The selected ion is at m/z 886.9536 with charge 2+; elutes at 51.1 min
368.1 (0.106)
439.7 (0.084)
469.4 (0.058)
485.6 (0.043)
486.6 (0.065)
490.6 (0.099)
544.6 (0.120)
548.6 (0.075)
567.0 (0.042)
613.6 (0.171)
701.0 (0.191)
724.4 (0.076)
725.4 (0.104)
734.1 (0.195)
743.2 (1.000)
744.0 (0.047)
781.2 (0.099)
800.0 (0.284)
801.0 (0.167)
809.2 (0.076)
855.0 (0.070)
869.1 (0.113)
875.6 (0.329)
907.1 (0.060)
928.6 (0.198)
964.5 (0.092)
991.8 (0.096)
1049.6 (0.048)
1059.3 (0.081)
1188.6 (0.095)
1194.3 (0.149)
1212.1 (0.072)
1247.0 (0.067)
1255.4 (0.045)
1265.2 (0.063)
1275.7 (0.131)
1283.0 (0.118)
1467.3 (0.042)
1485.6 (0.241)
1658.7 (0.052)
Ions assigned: 490.6 (y4), 724.4 (y6 +YA), 781.2 (y7 +G), 928.6 (y8 +F), 1059.3 (y9 +M), 1188.6 (y10 +E), 1275.7 (y11 +S), 743.2 (y13^2 +PL), 800.0 (y14^2 +I), 1049.6 (b10), 964.5 (a9), 1485.6 (b14 or y13)
Proposed peptide: SSIPLSEMFGYATTLR
Est. probability: 0.99
Mods: none
Precursor error: +6.3 ppm
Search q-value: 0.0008
Protein match: Elongation factor G (fusA, A0A2T5IP98)
Neutral mass: 1771.893 Da
Order taken from the database: P4-L5, Y11-A12, T13-R16

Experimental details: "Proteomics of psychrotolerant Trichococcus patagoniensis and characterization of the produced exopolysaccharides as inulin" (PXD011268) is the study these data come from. The sample originates from Trichococcus patagoniensis. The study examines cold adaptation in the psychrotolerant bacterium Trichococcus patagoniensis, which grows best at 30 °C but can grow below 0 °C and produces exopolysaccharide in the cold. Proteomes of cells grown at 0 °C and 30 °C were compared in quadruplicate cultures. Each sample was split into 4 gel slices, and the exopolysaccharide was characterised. The sample: strain: DSM 18806T; material: cells; treatment: growth at 0 °C; extract: French press lysate, in-gel tryptic digest; fraction: gel slice a. Proteolytic enzyme: trypsin. Precursors were fragmented using CID; instrument: LTQ Orbitrap. Fragment masses are of low resolution, good to about 0.5 m/z.